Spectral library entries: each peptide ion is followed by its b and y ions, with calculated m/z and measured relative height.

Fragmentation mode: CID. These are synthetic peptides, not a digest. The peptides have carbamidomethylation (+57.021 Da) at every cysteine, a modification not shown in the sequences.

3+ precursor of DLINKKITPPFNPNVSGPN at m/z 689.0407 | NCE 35
846.478 : 10000 "b15++"
919.002 : 8398 "y17++"
889.994 : 6299 "b16++"
798.374 : 3101 "y8+"
374.167 : 1400 "y4+"
634.374 : 1300 "b11++"
230.114 : 900 "y2+"
796.943 : 900 "b14++"
926.567 : 900 "b8+"
356.721 : 800 "b6++"
967.031 : 800 "b18++"
463.787 : 700 "b8++"
862.460 : 700 "y16++"
287.135 : 600 "y3+"
805.438 : 600 "y15++"
975.544 : 600 "y18++"
456.245 : 500 "b4+"
584.340 : 500 "b5+"
587.278 : 500 "y6+"
825.519 : 500 "b7+"
229.118 : 400 "b2+"
342.202 : 400 "b3+"
1139.548 : 400 "y11+"
413.263 : 300 "b7++"
473.235 : 300 "y5+"
512.313 : 300 "b9++"
712.435 : 300 "b6+"
741.391 : 300 "y14++"
945.442 : 200 "y9+"
1023.620 : 200 "b9+"

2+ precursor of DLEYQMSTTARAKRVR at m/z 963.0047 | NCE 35
905.491 : 10000 "y15++"
784.428 : 2856 "y13++"
875.949 : 2856 "b15++"
826.415 : 659 "b14++"
867.355 : 549 "b7+"
785.522 : 439 "y6+"
521.224 : 330 "b4+"
629.421 : 330 "y5+"
848.949 : 330 "y14++"
1296.589 : 220 "b11+"
638.867 : 110 "y11++"
780.323 : 110 "b6+"
1495.721 : 110 "b13+"

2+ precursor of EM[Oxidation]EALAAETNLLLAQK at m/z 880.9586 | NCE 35
1171.668 : 10000 "y11+"
1100.631 : 9600 "y10+"
459.293 : 7598 "y4+"
1029.594 : 6001 "y9+"
572.377 : 4500 "y5+"
900.551 : 3799 "y8+"
1284.752 : 3601 "y12+"
642.880 : 3101 "y12++"
661.286 : 2400 "b6+"
1415.709 : 2300 "b13+"
1302.625 : 2200 "b12+"
346.208 : 2000 "y3+"
732.323 : 2000 "b7+"
799.504 : 2000 "y7+"
590.249 : 1500 "b5+"
861.366 : 1300 "b8+"
685.461 : 1000 "y6+"
1189.541 : 1000 "b11+"
962.414 : 700 "b9+"
1486.746 : 700 "b14+"
586.338 : 600 "y11++"
1355.789 : 600 "y13+"
1484.832 : 600 "y14+"
477.165 : 500 "b4+"
1614.804 : 500 "b15+"
275.171 : 400 "y2+"
277.085 : 300 "b2+"
406.128 : 200 "b3+"
816.437 : 200 "y15++"
1076.456 : 200 "b10+"
678.398 : 100 "y13++"

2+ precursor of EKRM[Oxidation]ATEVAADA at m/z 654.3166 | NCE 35
609.793 : 10000 "b11++"
552.279 : 2800 "b10++"
516.761 : 1300 "b9++"
961.477 : 1200 "b8+"
589.795 : 800 "y11++"
481.242 : 600 "b8++"
862.409 : 600 "b7+"
347.156 : 300 "y4+"
1032.514 : 300 "b9+"
205.082 : 200 "y2+"
258.145 : 200 "b2+"
446.225 : 200 "y5+"
561.281 : 200 "b4+"
632.318 : 200 "b5+"
733.366 : 200 "b6+"
1050.488 : 200 "y10+"
431.708 : 100 "b7++"
575.267 : 100 "y6+"

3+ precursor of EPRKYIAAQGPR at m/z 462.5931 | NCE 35
457.252 : 10000 "y4+"
599.326 : 2931 "y6+"
528.289 : 2414 "y5+"
329.193 : 1896 "y3+"
529.293 : 862 "b9++"
511.299 : 517 "b4+"
356.709 : 172 "y7++"
429.745 : 172 "b7++"
438.240 : 172 "y8++"
712.410 : 172 "y7+"

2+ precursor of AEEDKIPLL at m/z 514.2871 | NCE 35
686.336 : 10000 "b6+"
342.239 : 9502 "y3+"
827.487 : 5898 "y7+"
448.740 : 5000 "b8++"
896.472 : 4600 "b8+"
392.198 : 2800 "b7++"
201.087 : 2400 "b2+"
573.251 : 2200 "b5+"
698.445 : 1700 "y6+"
343.671 : 1400 "b6++"
783.388 : 1000 "b7+"
455.323 : 700 "y4+"
245.186 : 500 "y2+"
330.130 : 500 "b3+"
583.418 : 500 "y5+"
414.247 : 400 "y7++"
445.157 : 400 "b4+"
478.769 : 200 "y8++"

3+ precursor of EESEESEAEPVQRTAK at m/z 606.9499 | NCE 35
780.879 : 10000 "y14++"
500.283 : 5000 "y9++"
737.363 : 4762 "y13++"
400.243 : 4523 "y7++"
564.804 : 4288 "y10++"
799.478 : 2619 "y7+"
464.764 : 2144 "y8++"
346.124 : 1667 "b3+"
259.092 : 714 "b2+"
238.153 : 238 "y4++"
475.167 : 238 "b4+"

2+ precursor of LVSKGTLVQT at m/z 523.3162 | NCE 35
463.787 : 10000 "b9++"
798.508 : 5400 "b8+"
833.473 : 5098 "y8+"
213.160 : 2600 "b2+"
699.440 : 1700 "b7+"
248.124 : 1600 "y2+"
586.356 : 1000 "b6+"
926.567 : 1000 "b9+"
399.758 : 700 "b8++"
347.193 : 600 "y3+"
428.287 : 600 "b4+"
460.277 : 300 "y4+"
618.346 : 300 "y6+"
300.192 : 200 "b3+"
466.774 : 200 "y9++"
746.441 : 200 "y7+"

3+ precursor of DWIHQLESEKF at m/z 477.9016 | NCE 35
565.796 : 10000 "y9++"
302.114 : 2600 "b2+"
461.725 : 2200 "b7++"
510.256 : 2200 "y4+"
509.254 : 1500 "y8++"
166.086 : 1200 "y1+"
639.298 : 1200 "y5+"
397.203 : 1100 "b6++"
633.809 : 700 "b10++"
440.724 : 500 "y7++"
255.632 : 400 "y4++"
423.224 : 400 "y3+"
294.181 : 300 "y2+"
415.198 : 300 "b3+"
569.762 : 300 "b9++"
376.695 : 200 "y6++"
505.241 : 200 "b8++"
658.835 : 200 "y10++"
680.315 : 200 "b5+"
793.399 : 200 "b6+"
880.441 : 200 "y7+"
340.661 : 100 "b5++"
752.383 : 100 "y6+"

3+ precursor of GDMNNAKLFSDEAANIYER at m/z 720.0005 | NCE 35
846.388 : 10000 "b16++"
467.225 : 9600 "y3+"
765.389 : 9102 "y6+"
694.352 : 7700 "y5+"
697.306 : 7700 "b13++"
927.953 : 5000 "y16++"
836.426 : 4800 "y7+"
992.441 : 3899 "b18++"
580.309 : 3301 "y4+"
661.788 : 3101 "b12++"
304.096 : 2400 "b3+"
991.467 : 2400 "b9+"
789.846 : 2300 "b15++"
657.802 : 1600 "y11++"
813.910 : 1600 "y14++"
993.473 : 1500 "y17++"
597.266 : 1400 "b11++"
732.825 : 1400 "b14++"
844.398 : 1400 "b8+"
870.931 : 1200 "y15++"
965.469 : 1200 "y8+"
483.238 : 1100 "y8++"
603.219 : 1100 "b6+"
1167.528 : 1000 "y10+"
584.267 : 900 "y10++"
778.391 : 900 "y13++"
1080.496 : 800 "y9+"
532.182 : 700 "b5+"
540.751 : 700 "y9++"
1078.499 : 600 "b10+"
496.237 : 500 "b9++"
731.314 : 500 "b7+"
1193.526 : 500 "b11+"
418.717 : 400 "y7++"
539.753 : 400 "b10++"
383.198 : 300 "y6++"
714.344 : 300 "y12++"
1050.986 : 300 "y18++"
1322.568 : 300 "b12+"
234.116 : 200 "y3++"
347.680 : 200 "y5++"
418.139 : 200 "b4+"
422.703 : 200 "b8++"
1464.642 : 200 "b14+"
1393.605 : 100 "b13+"

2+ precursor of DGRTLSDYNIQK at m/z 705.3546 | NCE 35
647.841 : 10000 "y11++"
665.362 : 3000 "y5+"
745.348 : 2800 "b7+"
1135.538 : 1600 "b10+"
1022.454 : 1300 "b9+"
1263.596 : 1000 "b11+"
630.321 : 900 "b6+"
908.411 : 600 "b8+"
568.273 : 500 "b10++"
502.298 : 400 "y4+"
511.731 : 400 "b9++"
275.171 : 300 "y2+"
388.255 : 300 "y3+"
867.421 : 300 "y7+"
543.289 : 200 "b5+"
1081.552 : 200 "y9+"
619.330 : 100 "y10++"
780.389 : 100 "y6+"
980.505 : 100 "y8+"

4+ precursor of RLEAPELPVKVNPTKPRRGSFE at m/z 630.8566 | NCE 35
609.020 : 10000 "y16+++"
571.325 : 5200 "y15+++"
696.367 : 4600 "b6+"
856.484 : 4199 "y15++"
758.423 : 2400 "y13++"
809.452 : 2300 "b7+"
694.748 : 1500 "b18+++"
807.957 : 1300 "y14++"
694.376 : 1200 "y12++"
587.820 : 400 "y10++"
470.272 : 300 "b4+"
505.951 : 300 "y13+++"
644.841 : 300 "y11++"
848.437 : 300 "y7+"
539.294 : 200 "y9++"
616.872 : 200 "b11++"
708.064 : 200 "y19+++"
1005.573 : 200 "b9+"
399.235 : 100 "b3+"
751.078 : 100 "y20+++"
913.026 : 100 "y16++"

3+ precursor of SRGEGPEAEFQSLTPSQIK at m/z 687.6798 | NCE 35
745.350 : 10000 "b14++"
572.340 : 8301 "y5+"
673.388 : 7700 "y6+"
638.284 : 3899 "b12++"
873.504 : 3601 "y8+"
594.768 : 3401 "b11++"
530.738 : 3101 "b10++"
957.963 : 3000 "b18++"
786.472 : 2900 "y7+"
674.859 : 2800 "y12++"
913.401 : 2000 "b9+"
787.907 : 1300 "y14++"
901.421 : 1300 "b17++"
1001.563 : 1200 "y9+"
574.819 : 1100 "y10++"
457.204 : 1000 "b9++"
1060.469 : 900 "b10+"
784.358 : 800 "b8+"
639.340 : 700 "y11++"
694.826 : 600 "b13++"
713.321 : 600 "b7+"
475.287 : 400 "y4+"
501.285 : 400 "y9++"
837.392 : 400 "b16++"
260.197 : 300 "y2+"
392.683 : 300 "b8++"
430.204 : 300 "b4+"
909.449 : 300 "y17++"
1148.631 : 300 "y10+"
1188.528 : 300 "b11+"
286.674 : 200 "y5++"
388.255 : 200 "y3+"
487.226 : 200 "b5+"
793.876 : 200 "b15++"
816.417 : 200 "y15++"
244.140 : 100 "b2+"
337.198 : 100 "y6++"
584.279 : 100 "b6+"